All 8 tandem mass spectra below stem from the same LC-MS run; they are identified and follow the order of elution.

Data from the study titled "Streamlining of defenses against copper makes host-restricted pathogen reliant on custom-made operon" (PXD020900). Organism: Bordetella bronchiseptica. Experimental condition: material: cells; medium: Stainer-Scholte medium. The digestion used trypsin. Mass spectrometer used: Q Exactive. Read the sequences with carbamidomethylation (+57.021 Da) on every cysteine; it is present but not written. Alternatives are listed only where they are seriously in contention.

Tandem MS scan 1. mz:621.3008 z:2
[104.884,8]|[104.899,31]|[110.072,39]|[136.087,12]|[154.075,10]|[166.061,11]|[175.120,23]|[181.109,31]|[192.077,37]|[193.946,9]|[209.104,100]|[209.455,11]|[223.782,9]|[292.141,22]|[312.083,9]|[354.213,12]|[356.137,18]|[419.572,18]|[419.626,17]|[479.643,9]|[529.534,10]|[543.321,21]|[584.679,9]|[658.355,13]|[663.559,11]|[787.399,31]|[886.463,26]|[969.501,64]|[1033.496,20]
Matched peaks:
m/z 175.120: y1 +R
m/z 543.321: y5
m/z 658.355: y6 +D
m/z 787.399: y7 +E
m/z 886.463: y8 +V
m/z 1033.496: y9 +M[Oxidation]
m/z 209.104: b2 +AH
m/z 356.137: b3 +M[Oxidation]
m/z 354.213: y3-NH3
m/z 969.501: y9-CH4SO
m/z 292.141: b3-CH4SO
m/z 181.109: a2
m/z 110.072: immonium H
Best candidate: AHM[Oxidation]VEDTAPVR 99%
PTMs: oxidation on M3
Cleavages seen: 6 of 10
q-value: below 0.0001
Protein: PF04214 family protein (L490_4296, A0ABR4RI35)
Measured neutral mass: 1240.587 Da
Order not shown by the fragments: A1-H2, T7-V10

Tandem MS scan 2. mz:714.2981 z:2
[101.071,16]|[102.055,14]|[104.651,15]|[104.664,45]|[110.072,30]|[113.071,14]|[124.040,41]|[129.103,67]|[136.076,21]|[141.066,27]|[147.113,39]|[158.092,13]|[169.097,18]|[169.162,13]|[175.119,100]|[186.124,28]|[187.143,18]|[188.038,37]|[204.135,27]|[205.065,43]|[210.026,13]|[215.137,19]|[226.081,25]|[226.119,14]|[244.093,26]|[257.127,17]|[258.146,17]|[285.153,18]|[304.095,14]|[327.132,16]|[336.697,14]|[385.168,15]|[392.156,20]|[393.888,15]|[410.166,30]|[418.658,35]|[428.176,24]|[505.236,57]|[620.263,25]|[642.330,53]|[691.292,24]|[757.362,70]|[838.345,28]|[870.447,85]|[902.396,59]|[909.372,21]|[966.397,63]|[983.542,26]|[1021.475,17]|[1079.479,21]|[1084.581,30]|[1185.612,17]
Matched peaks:
m/z 175.119: y1 +R
m/z 505.236: y5
m/z 620.263: y6 +D
m/z 691.292: y7 +A
m/z 838.345: y8 +M[Oxidation]
m/z 909.372: y9 +A
m/z 966.397: y10 +G
m/z 1079.479: y11 +L
m/z 205.065: b2 +GM[Oxidation]
m/z 158.092: y1-NH3
m/z 902.396: y10-CH4SO
m/z 141.066: b2-CH4SO
m/z 244.093: ADG internal
m/z 258.146: GSL internal
Best candidate: GM[Oxidation]GSLGAM[Oxidation]ADGSADR 99%
PTMs: oxidation on M2 and oxidation on M8
Cleavages seen: 9 of 14
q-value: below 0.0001
Protein: Inosine-5'-monophosphate dehydrogenase (guaB, A0ABR4REA7)
Measured neutral mass: 1426.582 Da
Order not shown by the fragments: G1-M2, G3-S4, G11-D14

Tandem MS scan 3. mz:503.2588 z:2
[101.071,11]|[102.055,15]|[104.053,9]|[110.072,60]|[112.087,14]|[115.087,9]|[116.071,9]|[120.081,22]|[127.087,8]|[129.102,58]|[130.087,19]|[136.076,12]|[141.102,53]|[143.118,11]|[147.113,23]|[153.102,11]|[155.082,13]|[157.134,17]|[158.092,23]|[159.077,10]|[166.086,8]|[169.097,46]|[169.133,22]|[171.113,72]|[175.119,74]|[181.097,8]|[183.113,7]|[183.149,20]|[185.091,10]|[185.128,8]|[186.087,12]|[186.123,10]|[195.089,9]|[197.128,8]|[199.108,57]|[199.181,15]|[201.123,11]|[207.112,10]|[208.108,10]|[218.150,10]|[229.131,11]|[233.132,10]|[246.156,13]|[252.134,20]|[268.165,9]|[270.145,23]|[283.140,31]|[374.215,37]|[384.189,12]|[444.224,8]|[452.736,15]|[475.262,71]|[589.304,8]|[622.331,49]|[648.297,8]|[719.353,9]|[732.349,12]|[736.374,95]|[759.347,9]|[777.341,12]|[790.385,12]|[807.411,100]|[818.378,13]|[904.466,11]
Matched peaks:
m/z 175.119: y1 +R
m/z 246.156: y2 +A
m/z 374.215: y4 +GA
m/z 475.262: y5 +T
m/z 622.331: y6 +F
m/z 736.374: y7 +N
m/z 807.411: y8 +A
m/z 904.466: y9 +P
m/z 452.736: y9 2+
m/z 199.108: b2 +TP
m/z 270.145: b3 +A
m/z 384.189: b4 +N
m/z 158.092: y1-NH3
m/z 229.131: y2-NH3
m/z 719.353: y7-NH3
m/z 790.385: y8-NH3
m/z 444.224: y9-NH3 2+
m/z 181.097: b2-H2O
m/z 252.134: b3-H2O
m/z 171.113: a2
m/z 141.102: PA-CO internal
m/z 159.077: TG internal
m/z 169.097: PA internal
m/z 186.087: AN internal
m/z 283.140: PAN internal
m/z 112.087: immonium R-NH3
m/z 120.081: immonium F
Best candidate: TPANFTGAAR 99%
PTMs: none
Cleavages seen: 8 of 9
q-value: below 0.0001
Protein: Copper resistance protein A (copA, A0ABR4RLY0)
Measured neutral mass: 1004.503 Da
Order not shown by the fragments: G7-A8

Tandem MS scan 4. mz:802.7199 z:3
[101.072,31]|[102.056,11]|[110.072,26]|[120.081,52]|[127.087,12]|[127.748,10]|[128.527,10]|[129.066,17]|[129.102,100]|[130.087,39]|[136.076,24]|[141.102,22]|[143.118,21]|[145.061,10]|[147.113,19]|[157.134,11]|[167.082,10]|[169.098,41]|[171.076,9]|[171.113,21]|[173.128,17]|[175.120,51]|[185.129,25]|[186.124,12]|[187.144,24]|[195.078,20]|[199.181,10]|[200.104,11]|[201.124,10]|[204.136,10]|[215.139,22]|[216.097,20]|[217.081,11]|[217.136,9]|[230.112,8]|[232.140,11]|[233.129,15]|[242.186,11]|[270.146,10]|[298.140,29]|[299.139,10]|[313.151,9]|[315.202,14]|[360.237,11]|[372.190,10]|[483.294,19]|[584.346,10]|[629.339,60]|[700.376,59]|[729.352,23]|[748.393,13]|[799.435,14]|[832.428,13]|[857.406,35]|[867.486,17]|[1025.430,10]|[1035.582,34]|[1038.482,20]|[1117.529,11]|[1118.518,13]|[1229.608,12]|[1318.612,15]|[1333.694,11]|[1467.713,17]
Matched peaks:
m/z 175.120: y1 +R
m/z 629.339: y7
m/z 700.376: y8 +A
m/z 799.435: y9 +V
m/z 729.352: b7
m/z 857.406: b8 +Q
m/z 1117.529: b10 +PY
m/z 200.104: AAG internal
m/z 216.097: AGS internal
m/z 101.072: immonium Q
m/z 102.056: immonium E
m/z 120.081: immonium F
m/z 136.076: immonium Y
Best candidate: RSGEVAEQPYFDNNVAPAAAGSR 90%
PTMs: none
Cleavages seen: 7 of 22
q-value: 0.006
Protein: Phage repressor (BB1678, A0A0H3LQ66)
Measured neutral mass: 2405.138 Da
Order not shown by the fragments: R1-E7, P9-Y10, F11-N14, P17-S22

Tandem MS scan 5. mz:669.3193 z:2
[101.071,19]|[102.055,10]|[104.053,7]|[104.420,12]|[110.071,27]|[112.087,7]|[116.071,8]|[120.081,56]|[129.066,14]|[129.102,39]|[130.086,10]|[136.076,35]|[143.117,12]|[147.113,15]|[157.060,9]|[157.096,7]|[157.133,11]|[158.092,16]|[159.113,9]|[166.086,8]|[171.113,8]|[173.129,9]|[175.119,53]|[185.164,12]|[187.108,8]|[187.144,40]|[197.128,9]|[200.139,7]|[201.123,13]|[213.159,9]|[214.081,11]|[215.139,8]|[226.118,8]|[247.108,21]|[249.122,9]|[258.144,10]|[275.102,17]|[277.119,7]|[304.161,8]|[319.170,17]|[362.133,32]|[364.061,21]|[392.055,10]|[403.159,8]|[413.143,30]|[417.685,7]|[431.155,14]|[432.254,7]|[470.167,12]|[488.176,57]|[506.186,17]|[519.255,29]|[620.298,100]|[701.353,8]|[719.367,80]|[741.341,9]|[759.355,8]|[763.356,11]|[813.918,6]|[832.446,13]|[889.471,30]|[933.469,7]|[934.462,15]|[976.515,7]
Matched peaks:
m/z 175.119: y1 +R
m/z 304.161: y2 +E
m/z 519.255: y4 +SQ
m/z 620.298: y5 +T
m/z 719.367: y6 +V
m/z 832.446: y7 +L
m/z 889.471: y8 +G
m/z 976.515: y9 +S
m/z 275.102: b2 +[Gln->pyro-Glu]-QY
m/z 362.133: b3 +S
m/z 506.186: b5 +SG
m/z 158.092: y1-NH3
m/z 701.353: y6-H2O
m/z 431.155: b4-H2O
m/z 488.176: b5-H2O
m/z 247.108: a2
m/z 143.117: GL-CO internal
m/z 171.113: GL internal
m/z 173.129: VT-CO internal
m/z 185.164: LV-CO internal
m/z 201.123: VT internal
m/z 213.159: LV internal
m/z 258.144: SGL internal
m/z 101.071: immonium Q
m/z 102.055: immonium E
m/z 112.087: immonium R-NH3
m/z 136.076: immonium Y
Best candidate: [Gln->pyro-Glu]-QYSSGLVTSQER 99%
PTMs: cyclisation to pyroglutamate on the N-terminus
Cleavages seen: 9 of 11
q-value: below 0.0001
Protein: DNA-directed RNA polymerase subunit beta' (rpoC, Q7WRD8)
Measured neutral mass: 1336.624 Da
Order not shown by the fragments: Q1-Y2, S9-Q10

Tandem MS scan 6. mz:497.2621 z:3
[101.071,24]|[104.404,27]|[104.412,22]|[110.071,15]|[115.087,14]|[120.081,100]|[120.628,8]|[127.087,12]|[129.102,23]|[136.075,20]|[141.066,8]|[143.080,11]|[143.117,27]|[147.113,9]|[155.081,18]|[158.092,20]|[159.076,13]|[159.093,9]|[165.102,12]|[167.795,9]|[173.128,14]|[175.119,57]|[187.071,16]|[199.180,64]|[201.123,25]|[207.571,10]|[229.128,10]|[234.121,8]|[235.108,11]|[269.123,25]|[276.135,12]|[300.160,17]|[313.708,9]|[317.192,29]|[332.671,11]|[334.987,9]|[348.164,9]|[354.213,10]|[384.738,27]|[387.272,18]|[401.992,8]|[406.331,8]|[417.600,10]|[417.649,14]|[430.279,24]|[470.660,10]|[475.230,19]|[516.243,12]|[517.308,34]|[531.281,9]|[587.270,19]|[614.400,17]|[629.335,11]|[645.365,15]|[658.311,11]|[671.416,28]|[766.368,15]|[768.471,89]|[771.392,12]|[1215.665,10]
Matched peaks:
m/z 175.119: y1 +R
m/z 317.192: y3 +AA
m/z 430.279: y4 +L
m/z 517.308: y5 +S
m/z 645.365: y6 +Q
m/z 276.135: b2 +FQ
m/z 475.230: b4 +QA
m/z 158.092: y1-NH3
m/z 229.128: y2-NH3
m/z 101.071: immonium Q
m/z 120.081: immonium F
Best candidate: FQQALADAQSLAAR 99%
PTMs: none
Cleavages seen: 7 of 13
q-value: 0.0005
Protein: Chaperone protein ClpB (clpB, Q7WHB6)
Measured neutral mass: 1488.764 Da
Order not shown by the fragments: F1-Q2, Q3-A4, L5-A8

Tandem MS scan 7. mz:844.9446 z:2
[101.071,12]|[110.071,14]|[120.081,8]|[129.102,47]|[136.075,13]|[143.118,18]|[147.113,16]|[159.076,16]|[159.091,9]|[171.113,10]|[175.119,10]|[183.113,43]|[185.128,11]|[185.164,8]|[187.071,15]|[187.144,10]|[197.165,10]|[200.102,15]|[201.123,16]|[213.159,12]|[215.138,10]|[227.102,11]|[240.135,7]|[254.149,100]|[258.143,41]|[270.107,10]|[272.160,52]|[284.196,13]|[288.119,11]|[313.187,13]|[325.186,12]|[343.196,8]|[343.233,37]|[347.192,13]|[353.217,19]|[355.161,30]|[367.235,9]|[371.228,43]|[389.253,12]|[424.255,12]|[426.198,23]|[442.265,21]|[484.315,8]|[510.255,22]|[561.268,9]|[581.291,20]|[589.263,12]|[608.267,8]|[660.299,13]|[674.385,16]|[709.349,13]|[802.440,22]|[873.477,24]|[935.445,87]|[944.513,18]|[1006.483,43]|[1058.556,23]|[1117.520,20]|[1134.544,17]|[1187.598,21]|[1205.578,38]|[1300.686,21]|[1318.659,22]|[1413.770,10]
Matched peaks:
m/z 147.113: y1 +K
m/z 347.192: y3 +AE
m/z 510.255: y4 +Y
m/z 581.291: y5 +A
m/z 709.349: y6 +Q
m/z 935.445: y8 +PE
m/z 1006.483: y9 +A
m/z 1134.544: y10 +Q
m/z 1205.578: y11 +A
m/z 1318.659: y12 +L
m/z 201.123: b2 +LS
m/z 272.160: b3 +A
m/z 371.228: b4 +V
m/z 484.315: b5 +L
m/z 129.102: y1-H2O
m/z 258.143: y2-H2O
m/z 1117.520: y10-NH3
m/z 183.113: b2-H2O
m/z 254.149: b3-H2O
m/z 353.217: b4-H2O
m/z 343.233: a4
m/z 143.118: AV-CO internal
m/z 159.076: SA internal
m/z 171.113: AV internal
m/z 185.128: LA internal
m/z 185.164: VL-CO internal
m/z 200.102: AQ internal
m/z 213.159: VL internal
m/z 227.102: PE internal
m/z 284.196: AVL internal
m/z 313.187: LAQ internal
m/z 355.161: PEQ internal
m/z 426.198: QAPE internal
m/z 589.263: PEQAY internal
m/z 660.299: PEQAYA internal
m/z 101.071: immonium Q
m/z 136.075: immonium Y
Best candidate: LSAVLAQAPEQAYAEK 99%
PTMs: none
Cleavages seen: 12 of 15
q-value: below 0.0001
Protein: Glycine--tRNA ligase beta subunit (glyS, A0A0H3LQ89)
Measured neutral mass: 1687.875 Da
Order not shown by the fragments: L1-S2, P9-E10, A14-E15
Likely interfering peptide: KFILENAAGAPTLTSR/2 at m/z 844.97, with y1 175.119, b3 389.253, y6 674.385, y8 802.440, y9 873.477, b9 944.513, y11 1058.556, y12 1187.598, y13 1300.686, y14 1413.770

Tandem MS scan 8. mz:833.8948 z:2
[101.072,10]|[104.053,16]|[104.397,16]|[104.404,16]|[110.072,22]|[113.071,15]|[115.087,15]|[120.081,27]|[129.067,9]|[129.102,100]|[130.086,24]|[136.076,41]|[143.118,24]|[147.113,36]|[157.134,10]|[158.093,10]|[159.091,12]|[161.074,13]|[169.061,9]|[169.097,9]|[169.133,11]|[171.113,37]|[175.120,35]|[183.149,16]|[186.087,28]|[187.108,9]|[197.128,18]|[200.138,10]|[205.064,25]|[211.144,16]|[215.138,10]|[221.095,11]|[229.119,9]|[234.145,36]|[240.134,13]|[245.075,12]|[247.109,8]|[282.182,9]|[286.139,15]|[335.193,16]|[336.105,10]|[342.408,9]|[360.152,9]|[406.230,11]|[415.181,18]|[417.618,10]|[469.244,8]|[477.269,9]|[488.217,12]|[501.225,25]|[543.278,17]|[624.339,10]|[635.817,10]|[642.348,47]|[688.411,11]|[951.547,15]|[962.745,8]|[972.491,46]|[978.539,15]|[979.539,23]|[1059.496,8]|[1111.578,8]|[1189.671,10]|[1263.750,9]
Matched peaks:
m/z 221.095: y2 +MA
m/z 171.113: b2 +VA
m/z 286.139: b3 +D
m/z 415.181: b4 +E
m/z 543.278: b5 +K
m/z 642.348: b6 +V
m/z 624.339: b6-H2O
m/z 143.118: a2
m/z 101.072: immonium Q
m/z 104.053: immonium M
m/z 120.081: immonium F
Best candidate: VADEKVPFDQLM[Oxidation]GMA 85%
PTMs: oxidation on M12
Cleavages seen: 6 of 14
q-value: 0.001
Protein: Trigger factor (tig, Q7WK84)
Measured neutral mass: 1665.775 Da
Order not shown by the fragments: V1-A2, P7-G13, M14-A15
Likely interfering peptide: RVFFVESLPLAATSK/2 at m/z 832.97, with y1 147.113, y2 234.145, y3 335.193, y4 406.230, y5 477.269, b8 978.539